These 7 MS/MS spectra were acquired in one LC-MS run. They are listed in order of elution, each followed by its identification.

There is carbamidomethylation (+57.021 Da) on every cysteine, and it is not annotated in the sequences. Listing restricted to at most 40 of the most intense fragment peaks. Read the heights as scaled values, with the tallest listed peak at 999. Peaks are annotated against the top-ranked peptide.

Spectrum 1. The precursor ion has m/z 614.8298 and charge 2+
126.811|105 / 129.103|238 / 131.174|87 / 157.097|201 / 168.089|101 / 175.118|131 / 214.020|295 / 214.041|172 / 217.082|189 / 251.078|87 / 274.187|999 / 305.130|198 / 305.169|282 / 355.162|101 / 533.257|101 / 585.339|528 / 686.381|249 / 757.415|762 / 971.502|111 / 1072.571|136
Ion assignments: y1 +R at 175.12; y2 +V at 274.19; y5 +PVD at 585.34; y6 +T at 686.38; y7 +A at 757.42; y9 +DV at 971.50; y10 +T at 1072.57; b2 +GV at 157.10; b4-H2O at 355.16; a2 at 129.10; internal TD at 217.08
Shortlist:
  GVTDVATPVDVR: 99%

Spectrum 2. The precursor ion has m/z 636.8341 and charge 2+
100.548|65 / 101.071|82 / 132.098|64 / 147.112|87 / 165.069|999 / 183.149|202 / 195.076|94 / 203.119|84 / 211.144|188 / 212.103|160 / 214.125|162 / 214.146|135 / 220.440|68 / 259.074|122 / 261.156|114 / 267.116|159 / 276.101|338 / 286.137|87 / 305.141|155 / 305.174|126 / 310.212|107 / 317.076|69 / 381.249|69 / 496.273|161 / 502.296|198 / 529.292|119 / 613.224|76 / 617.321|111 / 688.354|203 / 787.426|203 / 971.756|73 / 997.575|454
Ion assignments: y1 +K at 147.11; y2 +N at 261.16; y4 +LQ at 502.30; y5 +D at 617.32; y6 +A at 688.35; y7 +V at 787.43; y9 +PI at 997.58; b2 +M(ox)Q at 276.10; b2-CH4SO at 212.10; b2-NH3 at 259.07; internal VAD at 286.14; internal PIV at 310.21; internal PIVA at 381.25; internal PIVAD at 496.27; Q immonium at 101.07
Shortlist:
  M(ox)QPIVADLQNK: 98%

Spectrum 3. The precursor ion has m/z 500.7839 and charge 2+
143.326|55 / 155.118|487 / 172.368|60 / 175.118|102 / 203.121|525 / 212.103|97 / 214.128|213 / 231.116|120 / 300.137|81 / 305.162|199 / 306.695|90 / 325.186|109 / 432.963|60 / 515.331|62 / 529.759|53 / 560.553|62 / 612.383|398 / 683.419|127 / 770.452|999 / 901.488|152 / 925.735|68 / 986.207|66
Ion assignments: y1 +R at 175.12; y4 +NLL at 515.33; y5 +P at 612.38; y5(2+) at 306.70; y6 +A at 683.42; y7 +S at 770.45; y8 +M at 901.49; b2 +VM at 231.12; b3-H2O at 300.14; a2 at 203.12; internal PN at 212.10; internal PNL at 325.19
Shortlist:
  VMSAPNLLR: 99%

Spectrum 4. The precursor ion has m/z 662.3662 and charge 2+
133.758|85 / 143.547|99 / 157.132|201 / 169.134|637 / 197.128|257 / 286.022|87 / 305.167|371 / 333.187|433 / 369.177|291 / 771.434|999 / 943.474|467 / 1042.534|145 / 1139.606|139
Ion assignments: y3 +GTR at 333.19; y7 at 771.43; y9 +GD at 943.47; y10 +V at 1042.53; y11 +P at 1139.61; a2 at 157.13; internal PV-CO at 169.13; internal PV at 197.13; internal PVGD at 369.18
Shortlist:
  AIPVGDPLLDGTR: 90%

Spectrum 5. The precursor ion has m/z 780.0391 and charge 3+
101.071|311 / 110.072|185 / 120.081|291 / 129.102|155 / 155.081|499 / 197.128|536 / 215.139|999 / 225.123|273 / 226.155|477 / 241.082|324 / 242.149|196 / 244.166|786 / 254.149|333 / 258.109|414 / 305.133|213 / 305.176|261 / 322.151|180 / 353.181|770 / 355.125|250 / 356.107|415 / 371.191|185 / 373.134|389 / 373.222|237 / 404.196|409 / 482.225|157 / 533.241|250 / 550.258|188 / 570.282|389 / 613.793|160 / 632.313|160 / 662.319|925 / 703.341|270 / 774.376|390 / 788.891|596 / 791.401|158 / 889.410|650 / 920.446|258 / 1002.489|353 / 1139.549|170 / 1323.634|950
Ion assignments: y2 +PK at 244.17; y3 +C at 404.20; y4 +E at 533.24; y5 +V at 632.31; y6 +A at 703.34; y7 +A at 774.38; y8 +D at 889.41; y9 +L at 1002.49; y10 +H at 1139.55; y10(2+) at 570.28; y11(2+) +S at 613.79; y12 +P at 1323.63; y12(2+) at 662.32; y15(2+) +PGV at 788.89; b3 +EIQ at 371.19; y1-H2O at 129.10; y2-H2O at 226.16; b2-H2O at 225.12; b3-H2O at 353.18; b4-H2O at 482.23; a2 at 215.14; internal PG at 155.08; internal VP at 197.13; internal IQ at 242.15; internal PGV at 254.15; internal QE at 258.11; internal PSH at 322.15; internal QED-H2O at 355.13; internal QED at 373.13; internal PSHLD at 550.26; Q immonium at 101.07; H immonium at 110.07; F immonium at 120.08
Shortlist:
  EIQEDFPGVPSHLDAAVECPK: 99%

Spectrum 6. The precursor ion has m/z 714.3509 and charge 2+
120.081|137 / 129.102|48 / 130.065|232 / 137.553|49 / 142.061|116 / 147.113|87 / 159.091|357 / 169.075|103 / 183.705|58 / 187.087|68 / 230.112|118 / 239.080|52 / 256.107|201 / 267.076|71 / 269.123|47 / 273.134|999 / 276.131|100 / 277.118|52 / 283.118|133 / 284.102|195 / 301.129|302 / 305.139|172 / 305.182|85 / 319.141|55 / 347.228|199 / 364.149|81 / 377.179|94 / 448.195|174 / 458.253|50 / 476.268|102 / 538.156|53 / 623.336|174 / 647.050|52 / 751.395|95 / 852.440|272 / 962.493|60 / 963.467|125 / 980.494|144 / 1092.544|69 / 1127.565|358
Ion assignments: y1 +K at 147.11; y3 +SL at 347.23; y4 +E at 476.27; y5 +F at 623.34; y6 +Q at 751.40; y7 +T at 852.44; y8 +Q at 980.49; y9 +F at 1127.57; b2 +NW at 301.13; b3 +F at 448.20; y1-H2O at 129.10; y4-H2O at 458.25; y8-H2O at 962.49; y8-NH3 at 963.47; b2-H2O at 283.12; b2-NH3 at 284.10; a2 at 273.13; internal QT at 230.11; internal FQ at 276.13; internal FE at 277.12; internal FES at 364.15; internal FQT at 377.18; F immonium at 120.08; W immonium at 159.09
Shortlist:
  NWFQTQFESLK: 99%

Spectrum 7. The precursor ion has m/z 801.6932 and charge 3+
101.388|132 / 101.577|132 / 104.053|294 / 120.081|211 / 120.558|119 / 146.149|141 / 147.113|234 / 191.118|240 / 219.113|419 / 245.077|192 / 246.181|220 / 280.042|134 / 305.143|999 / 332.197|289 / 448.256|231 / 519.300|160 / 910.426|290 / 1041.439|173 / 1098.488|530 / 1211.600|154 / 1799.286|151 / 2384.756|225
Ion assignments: y1 +K at 147.11; y2 +V at 246.18; y4 +AM at 448.26; y5 +A at 519.30; y8 +DEF at 910.43; y10 +GM at 1098.49; y11 +I at 1211.60; b2 +AF at 219.11; b3 +L at 332.20; a2 at 191.12; internal DE at 245.08; M immonium at 104.05; F immonium at 120.08
Shortlist:
  AFLAAGDADGDGMIGMDEFAAMVK: 90%

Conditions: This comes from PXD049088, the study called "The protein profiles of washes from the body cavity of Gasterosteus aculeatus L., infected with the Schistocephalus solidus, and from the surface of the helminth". Species in the dataset: Gasterosteus aculeatus and Schistocephalus solidus. Conditions of this sample: setting: wild-caught, freshwater lake. Peptides were generated by digestion with trypsin. Data were collected on Q Exactive HF-X.